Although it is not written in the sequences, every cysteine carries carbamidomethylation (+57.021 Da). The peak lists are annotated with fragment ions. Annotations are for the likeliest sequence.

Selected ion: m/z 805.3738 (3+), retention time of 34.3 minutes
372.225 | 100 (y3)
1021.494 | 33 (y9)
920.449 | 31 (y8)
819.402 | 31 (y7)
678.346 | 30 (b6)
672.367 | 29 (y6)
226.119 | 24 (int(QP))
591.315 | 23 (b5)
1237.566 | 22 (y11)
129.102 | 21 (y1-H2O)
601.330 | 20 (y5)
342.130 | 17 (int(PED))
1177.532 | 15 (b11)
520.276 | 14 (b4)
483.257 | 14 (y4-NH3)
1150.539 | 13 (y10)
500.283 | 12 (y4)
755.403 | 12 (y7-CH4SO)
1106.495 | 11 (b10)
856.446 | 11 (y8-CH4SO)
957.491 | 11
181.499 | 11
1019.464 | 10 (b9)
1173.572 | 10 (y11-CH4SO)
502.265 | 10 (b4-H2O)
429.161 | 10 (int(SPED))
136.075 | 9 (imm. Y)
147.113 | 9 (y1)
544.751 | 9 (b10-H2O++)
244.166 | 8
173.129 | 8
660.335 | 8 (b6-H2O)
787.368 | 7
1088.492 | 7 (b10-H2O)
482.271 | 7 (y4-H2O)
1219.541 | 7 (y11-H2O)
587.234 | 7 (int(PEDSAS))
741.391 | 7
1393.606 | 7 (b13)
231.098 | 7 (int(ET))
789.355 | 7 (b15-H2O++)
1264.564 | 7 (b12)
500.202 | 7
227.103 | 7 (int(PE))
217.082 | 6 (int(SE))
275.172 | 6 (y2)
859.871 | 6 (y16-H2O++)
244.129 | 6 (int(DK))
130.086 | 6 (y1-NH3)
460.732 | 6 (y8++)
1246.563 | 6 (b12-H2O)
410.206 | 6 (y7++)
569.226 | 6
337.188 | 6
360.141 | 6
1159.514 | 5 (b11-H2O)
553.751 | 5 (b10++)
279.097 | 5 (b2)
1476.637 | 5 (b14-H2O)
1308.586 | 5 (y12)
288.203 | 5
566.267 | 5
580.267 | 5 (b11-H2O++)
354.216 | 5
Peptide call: YDKLASPEDSASETTM[Oxidation]ATQPQK - secure
Chemical formula: C100H160N26O41S | Calculated mass: 2413.0955 Da | Mass error: +1.7 ppm | Bonds covered: 17 of 21 | Protein: GAP45 (TGME49_223940, S8GEQ1) | Protein positions: 158-179 | Precursor neutral mass: 2413.100 Da

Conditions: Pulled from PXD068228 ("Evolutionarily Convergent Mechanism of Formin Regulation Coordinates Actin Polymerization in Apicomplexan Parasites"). The sample was prepared from Toxoplasma gondii ME49. The peptides result from digestion with trypsin. Instrument | Orbitrap Eclipse.